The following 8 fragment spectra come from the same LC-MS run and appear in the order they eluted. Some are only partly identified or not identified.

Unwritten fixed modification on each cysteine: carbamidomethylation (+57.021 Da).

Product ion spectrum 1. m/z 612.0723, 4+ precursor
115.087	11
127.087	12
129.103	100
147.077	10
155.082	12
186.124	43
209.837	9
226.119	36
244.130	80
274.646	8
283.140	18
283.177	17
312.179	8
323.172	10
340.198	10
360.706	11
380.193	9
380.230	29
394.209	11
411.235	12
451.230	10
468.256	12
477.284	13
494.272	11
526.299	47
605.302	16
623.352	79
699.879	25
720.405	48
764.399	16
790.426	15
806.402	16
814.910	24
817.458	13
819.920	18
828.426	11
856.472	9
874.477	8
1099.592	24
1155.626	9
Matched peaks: y1-H2O 129.103, internal GQP 283.140, internal PKG 283.177, y6 2+ 312.179, internal QPP 323.172, y7 2+ 360.706, internal GQPP 380.193, internal PKGP 380.230, y4-H2O 411.235, internal PKGPP 477.284, y5 526.299, y6 623.352, y7 720.405, b16 2+ 814.910, y8 817.458, y9 874.477
Candidates:
1. [Acetyl]-PSQSKDGQPPPGQPKGPPPPGQPK 60%

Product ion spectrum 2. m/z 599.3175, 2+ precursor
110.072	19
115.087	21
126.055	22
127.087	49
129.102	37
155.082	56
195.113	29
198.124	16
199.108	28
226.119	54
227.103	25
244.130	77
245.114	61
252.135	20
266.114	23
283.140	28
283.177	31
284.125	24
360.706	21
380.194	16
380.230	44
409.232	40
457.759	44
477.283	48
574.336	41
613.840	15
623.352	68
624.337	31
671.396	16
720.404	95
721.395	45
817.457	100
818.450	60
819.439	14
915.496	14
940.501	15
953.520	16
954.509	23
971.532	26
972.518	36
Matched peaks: a2 198.124, b2 226.119, y2-H2O 227.103, y2 245.114, internal GPP 252.135, b3-NH3 266.114, b3 283.140, internal PGK 283.177, b4 380.194, internal PPGK 380.230, internal PPPGK 477.283, internal PPPPGK 574.336, y6 624.337, y7 721.395, y8 818.450, y9 915.496, b10 953.520, y10 972.518
Candidates:
1. PQGPPPPPGKPQ[Deamidated] 65%
2. PQ[Deamidated]GPPPPPGKPQ 20%
3. PQGPPPPPGKPQ isolated at M+1 15%

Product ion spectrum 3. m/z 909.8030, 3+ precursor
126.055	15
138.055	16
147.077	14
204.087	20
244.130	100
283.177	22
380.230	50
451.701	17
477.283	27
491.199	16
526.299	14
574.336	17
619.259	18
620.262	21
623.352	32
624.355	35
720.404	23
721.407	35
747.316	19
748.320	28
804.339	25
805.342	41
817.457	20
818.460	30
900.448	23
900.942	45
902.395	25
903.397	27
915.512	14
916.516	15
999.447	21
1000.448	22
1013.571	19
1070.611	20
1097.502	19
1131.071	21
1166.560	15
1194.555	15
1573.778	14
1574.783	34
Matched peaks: y1 147.077, y2 244.130, internal PGK 283.177, internal PPGK 380.230, internal PPGKP 477.283, y5 526.299, internal PPPPGK 574.336, y6 623.352, y7 720.404, y8 817.457, y22 2+ 1131.071
Candidates:
1. SPPGKPQGPPQQEGN[Deamidated]KPQGPPPPGKPQ 25%
2. SPPGKPQGPPQQEGNKPQ[Deamidated]GPPPPGKPQ 15%
3. SPPGKPQ[Deamidated]GPPQQEGNKPQGPPPPGKPQ 15%
4. SPPGKPQGPPQQ[Deamidated]EGNKPQGPPPPGKPQ 15%
The fragments leave the site open.

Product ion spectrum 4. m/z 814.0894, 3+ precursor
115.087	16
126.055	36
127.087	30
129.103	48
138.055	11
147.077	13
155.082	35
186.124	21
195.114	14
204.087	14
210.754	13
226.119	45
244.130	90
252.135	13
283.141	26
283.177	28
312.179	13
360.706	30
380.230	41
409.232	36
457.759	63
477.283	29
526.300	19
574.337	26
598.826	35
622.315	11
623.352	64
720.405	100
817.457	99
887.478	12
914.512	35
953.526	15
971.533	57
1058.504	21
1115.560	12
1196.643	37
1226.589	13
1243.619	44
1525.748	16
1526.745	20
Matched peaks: internal PG-CO 127.087, y1-H2O 129.103, internal PG 155.082, internal KG 186.124, internal PP 195.114, internal QP 226.119, internal PPG 252.135, b3 283.141, internal PKG 283.177, y6 2+ 312.179, y7 2+ 360.706, internal PKGP 380.230, y8 2+ 409.232, y9 2+ 457.759, internal PKGPP 477.283, y5 526.300, internal PKGPPP 574.337, b13 2+ 622.315, y6 623.352, y7 720.405, y8 817.457, y9 914.512, y10 971.533, b12 1115.560, b13-NH3 1226.589, b13 1243.619
Candidates:
1. GQPKNGGQPPPGQPKGPPPPPGQPK isolated at M+1 85%
Bonds covered: 9 of 24

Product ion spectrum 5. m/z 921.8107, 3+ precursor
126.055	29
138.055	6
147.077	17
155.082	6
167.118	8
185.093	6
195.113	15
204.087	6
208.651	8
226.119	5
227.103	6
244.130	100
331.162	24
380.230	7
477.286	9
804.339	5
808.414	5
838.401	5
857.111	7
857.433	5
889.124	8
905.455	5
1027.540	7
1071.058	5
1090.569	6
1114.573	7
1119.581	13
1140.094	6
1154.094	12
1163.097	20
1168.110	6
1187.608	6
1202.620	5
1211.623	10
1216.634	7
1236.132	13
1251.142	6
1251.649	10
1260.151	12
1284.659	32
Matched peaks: y1 147.077, internal PG 155.082, a2 167.118, internal SP 185.093, b2 195.113, y2-H2O 226.119, y2-NH3 227.103, y2 244.130, y3 331.162, internal PPGK 380.230, internal PPPGK 477.286, y8 838.401, y27 3+ 889.124, y18 2+ 905.455, y24 2+ 1187.608, b25 2+ 1216.634, y25 2+ 1236.132, b26-H2O 2+ 1251.142, b26-NH3 2+ 1251.649, b26 2+ 1260.151, y26 2+ 1284.659
Candidates:
1. PPPPPGKPQGPPPQGGRPQGPPQGQSPQ isolated at M+1 90%
Bonds covered: 9 of 27

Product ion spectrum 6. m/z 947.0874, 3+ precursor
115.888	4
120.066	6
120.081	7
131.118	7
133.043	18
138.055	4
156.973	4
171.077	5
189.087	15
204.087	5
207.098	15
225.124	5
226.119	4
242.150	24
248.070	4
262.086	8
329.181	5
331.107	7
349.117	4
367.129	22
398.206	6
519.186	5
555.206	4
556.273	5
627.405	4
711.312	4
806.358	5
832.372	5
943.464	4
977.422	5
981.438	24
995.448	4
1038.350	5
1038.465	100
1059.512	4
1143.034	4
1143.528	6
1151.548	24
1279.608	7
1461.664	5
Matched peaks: y1 120.066, immonium F 120.081, immonium C(cam) 133.043, y2-H2O 189.087, y2 207.098, b2-NH3 225.124, b2 242.150, internal SC 248.070, internal TC 262.086, b3 329.181, y3-H2O 349.117, y3 367.129, b4-H2O 398.206, y5 555.206, b6-H2O 556.273, y10 981.438, b11 995.448, y11 1038.465, b25 2+ 1143.034, b25 2+ isotope 1143.528, y12 1151.548, y13 1279.608
Candidates:
1. LQSSSASYGGGFGGGSCQLGGGRGVSTCST 90%
Precursor error: +3.7 ppm
Bonds covered: 11 of 29

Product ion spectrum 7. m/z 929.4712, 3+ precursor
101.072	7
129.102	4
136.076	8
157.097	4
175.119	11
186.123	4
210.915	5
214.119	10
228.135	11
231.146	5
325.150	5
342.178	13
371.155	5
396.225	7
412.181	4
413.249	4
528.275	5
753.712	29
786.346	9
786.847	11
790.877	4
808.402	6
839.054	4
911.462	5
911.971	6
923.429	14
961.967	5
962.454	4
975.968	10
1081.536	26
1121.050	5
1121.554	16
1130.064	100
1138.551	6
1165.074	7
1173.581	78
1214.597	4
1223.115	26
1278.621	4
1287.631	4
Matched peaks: immonium Q 101.072, internal GV-CO 129.102, internal GV 157.097, y1 175.119, a3 186.123, b3 214.119, internal VQ 228.135, b4-NH3 325.150, b4 342.178, b6 528.275, y14 2+ 911.462, y14 2+ isotope 911.971, y17 2+ 1081.536, y18-H2O 2+ 1121.050, y18-NH3 2+ 1121.554, y18 2+ 1130.064, y19-NH3 2+ 1165.074, y8 1173.581, y20-NH3 2+ 1214.597, y20 2+ 1223.115, y21-NH3 2+ 1278.621, y9 1287.631
Candidates:
1. GGVQVSPPNENVAIHNPFRPWWER 90%
Precursor error: +2.9 ppm
Bonds covered: 8 of 23

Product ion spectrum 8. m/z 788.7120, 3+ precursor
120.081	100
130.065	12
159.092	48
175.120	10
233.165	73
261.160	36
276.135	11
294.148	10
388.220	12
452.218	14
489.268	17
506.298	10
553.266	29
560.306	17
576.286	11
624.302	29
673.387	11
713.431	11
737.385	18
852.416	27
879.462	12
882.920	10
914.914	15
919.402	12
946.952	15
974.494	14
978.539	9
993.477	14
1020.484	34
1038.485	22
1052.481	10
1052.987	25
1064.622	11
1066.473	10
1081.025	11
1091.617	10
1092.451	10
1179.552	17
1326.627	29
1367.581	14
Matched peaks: immonium F 120.081, immonium W 159.092, a2 233.165, b2 261.160, y2-H2O 276.135, y2 294.148, y4-CH4SO 388.220, y4 452.218, y5-CH4SO 489.268, y5 553.266, y6-CH4SO 560.306, b5-NH3 576.286, y6 624.302, y7-CH4SO 673.387, y7 737.385, y8 852.416, y15-CH4SO 2+ 882.920, y15 2+ 914.914, y9-CH4SO 974.494, b8 993.477, y9-H2O 1020.484, y9 1038.485, y17 2+ 1052.481, y17 2+ isotope 1052.987, b9 1179.552, b10 1326.627
Candidates:
1. LFFQGDREWFWDLATGTM[Oxidation]K 99%
Precursor error: +4.1 ppm
Bonds covered: 11 of 18

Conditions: Organism(s): Homo sapiens. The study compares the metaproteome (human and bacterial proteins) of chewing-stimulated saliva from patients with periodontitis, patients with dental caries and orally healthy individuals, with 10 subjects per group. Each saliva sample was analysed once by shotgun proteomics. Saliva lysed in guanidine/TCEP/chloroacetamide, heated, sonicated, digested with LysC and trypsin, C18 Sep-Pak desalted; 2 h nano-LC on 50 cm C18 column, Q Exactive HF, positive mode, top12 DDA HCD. Sample details: material: stimulated saliva; extract: LysC and trypsin digest; method: nano-LC C18 reversed phase, Q Exactive HF, top12 DDA HCD. Precursors were fragmented using HCD.